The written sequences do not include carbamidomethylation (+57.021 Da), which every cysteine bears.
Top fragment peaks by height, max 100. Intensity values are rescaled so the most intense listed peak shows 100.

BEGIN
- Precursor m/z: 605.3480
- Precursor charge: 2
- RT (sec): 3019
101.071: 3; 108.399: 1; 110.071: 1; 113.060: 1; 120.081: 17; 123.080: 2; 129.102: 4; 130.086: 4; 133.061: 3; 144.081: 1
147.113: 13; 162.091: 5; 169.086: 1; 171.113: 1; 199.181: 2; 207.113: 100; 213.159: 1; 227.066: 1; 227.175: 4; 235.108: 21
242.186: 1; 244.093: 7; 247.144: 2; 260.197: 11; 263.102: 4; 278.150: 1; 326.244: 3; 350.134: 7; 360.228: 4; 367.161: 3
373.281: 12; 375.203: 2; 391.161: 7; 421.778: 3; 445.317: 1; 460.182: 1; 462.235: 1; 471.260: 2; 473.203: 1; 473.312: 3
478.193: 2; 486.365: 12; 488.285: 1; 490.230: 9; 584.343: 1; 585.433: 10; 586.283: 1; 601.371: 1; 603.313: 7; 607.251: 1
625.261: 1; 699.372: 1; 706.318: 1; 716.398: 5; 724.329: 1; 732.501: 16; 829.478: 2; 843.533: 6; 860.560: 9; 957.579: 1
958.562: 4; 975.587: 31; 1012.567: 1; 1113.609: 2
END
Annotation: 101.071 (imm Q), 120.081 (imm F), 129.102 (y1-H2O), 130.086 (y1-NH3), 147.113 (y1), 199.181 (internal-IL-CO), 207.113 (a2), 213.159 (internal-VI), 227.175 (internal-IL), 235.108 (b2), 242.186 (y2-H2O), 244.093 (internal-DQ), 247.144 (internal-FV), 260.197 (y2), 263.102 (internal-FD), 326.244 (internal-VIL), 350.134 (b3), 360.228 (internal-FVI), 373.281 (y3), 375.203 (internal-QFV), 391.161 (internal-FDQ), 460.182 (b4-H2O), 473.312 (internal-FVIL), 478.193 (b4), 486.365 (y4), 488.285 (internal-QFVI), 490.230 (internal-DQFV), 585.433 (y5), 607.251 (b5-H2O), 625.261 (b5), 706.318 (b6-H2O), 724.329 (b6), 732.501 (y6), 843.533 (y7-NH3), 860.560 (y7), 957.579 (y8-H2O), 958.562 (y8-NH3), 975.587 (y8)
ID: SFDQFVILLK
Estimated probability: 0.99
Chemical formula: C59H92N12O15
Precursor mass error: +0.8 ppm
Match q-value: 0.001
Residues the ladder does not order: S1-F2

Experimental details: Enzyme: trypsin. Fragmentation was carried out by HCD, with Orbitrap Exploris 480 as the instrument.